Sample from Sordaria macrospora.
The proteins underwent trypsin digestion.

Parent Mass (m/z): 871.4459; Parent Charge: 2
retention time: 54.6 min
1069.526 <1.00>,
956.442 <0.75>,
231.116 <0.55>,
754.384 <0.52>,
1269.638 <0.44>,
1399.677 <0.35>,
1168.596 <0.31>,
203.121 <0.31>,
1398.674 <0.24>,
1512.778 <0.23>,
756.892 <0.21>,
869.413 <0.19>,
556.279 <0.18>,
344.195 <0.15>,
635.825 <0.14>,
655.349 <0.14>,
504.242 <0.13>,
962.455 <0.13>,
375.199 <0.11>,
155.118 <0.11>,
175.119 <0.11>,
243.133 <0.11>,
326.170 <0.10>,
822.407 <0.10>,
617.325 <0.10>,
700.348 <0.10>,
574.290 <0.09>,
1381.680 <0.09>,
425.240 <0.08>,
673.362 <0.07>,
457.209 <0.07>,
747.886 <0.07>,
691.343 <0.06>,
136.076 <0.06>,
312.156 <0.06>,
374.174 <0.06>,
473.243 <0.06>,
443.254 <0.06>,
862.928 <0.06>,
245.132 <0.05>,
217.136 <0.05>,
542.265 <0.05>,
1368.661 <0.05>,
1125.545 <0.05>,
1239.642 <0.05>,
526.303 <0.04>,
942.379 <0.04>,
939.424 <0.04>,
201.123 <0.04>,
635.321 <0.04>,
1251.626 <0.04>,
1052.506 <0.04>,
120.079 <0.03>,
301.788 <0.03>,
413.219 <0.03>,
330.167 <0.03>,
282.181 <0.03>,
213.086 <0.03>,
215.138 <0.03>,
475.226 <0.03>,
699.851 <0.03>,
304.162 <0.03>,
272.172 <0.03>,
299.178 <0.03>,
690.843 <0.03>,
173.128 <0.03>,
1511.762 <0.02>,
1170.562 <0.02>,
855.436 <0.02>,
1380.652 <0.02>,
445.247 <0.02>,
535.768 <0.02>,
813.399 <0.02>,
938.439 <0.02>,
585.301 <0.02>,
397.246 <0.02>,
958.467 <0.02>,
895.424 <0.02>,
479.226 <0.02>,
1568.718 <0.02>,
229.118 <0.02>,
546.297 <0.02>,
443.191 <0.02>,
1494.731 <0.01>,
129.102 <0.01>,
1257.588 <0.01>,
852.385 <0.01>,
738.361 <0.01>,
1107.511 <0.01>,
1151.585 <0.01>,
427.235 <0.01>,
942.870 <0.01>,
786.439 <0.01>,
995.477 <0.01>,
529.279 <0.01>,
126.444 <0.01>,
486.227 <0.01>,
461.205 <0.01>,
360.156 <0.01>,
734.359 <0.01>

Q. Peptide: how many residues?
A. Length: 15 residues.

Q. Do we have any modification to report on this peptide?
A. No, none.

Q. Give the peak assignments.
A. 175.119 -> y1 +R, 304.162 -> y2 +E, 375.199 -> y3 +A, 504.242 -> y4 +E, 617.325 -> y5 +I, 754.384 -> y6 +H, 869.413 -> y7 +D, 956.442 -> y8 +S, 1069.526 -> y9 +I, 1168.596 -> y10 +V, 1269.638 -> y11 +T, 635.321 -> y11^2, 1398.674 -> y12 +E, 699.851 -> y12^2, 1511.762 -> y13 +I, 231.116 -> b2 +VM, 344.195 -> b3 +I, 473.243 -> b4 +E, 574.290 -> b5 +T, 673.362 -> b6 +V, 786.439 -> b7 +I, 1125.545 -> b10 +SDH, 486.227 -> y4-H2O, 852.385 -> y7-NH3, 938.439 -> y8-H2O, 939.424 -> y8-NH3, 1052.506 -> y9-NH3, 1151.585 -> y10-NH3, 1251.626 -> y11-H2O, 1381.680 -> y12-NH3, 690.843 -> y12-H2O^2, 691.343 -> y12-NH3^2, 1494.731 -> y13-NH3, 747.886 -> y13-NH3^2, 813.399 -> y14-NH3^2, 556.279 -> b5-H2O, 655.349 -> b6-H2O, 203.121 -> a2, 445.247 -> a4, 546.297 -> a5, 862.928 -> prec-NH3^2, 173.128 -> int(TV-CO), 201.123 -> int(TV), 215.138 -> int(IE-CO), 217.136 -> int(MI-CO), 243.133 -> int(IE), 245.132 -> int(MI), 312.156 -> int(ETV-H2O), 330.167 -> int(ETV), 374.174 -> int(MIE), 1399.677 -> y12 iso1

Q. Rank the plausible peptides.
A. VMIETVISDHIEAER (very high)

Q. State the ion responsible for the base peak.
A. m/z 1069.526 is assigned as y9, that is, the last 9 residues (ISDHIEAER), charge 1+.

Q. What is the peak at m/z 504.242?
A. m/z 504.242: y4, the last 4 residues (EAER), charge 1+.

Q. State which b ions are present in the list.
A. b2, b3, b4, b5, b6, b7 and b10.

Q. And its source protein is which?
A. UDP-glucose 4-epimerase (SMACR_01166, A0A8S8ZHJ5), residues 161 to 175.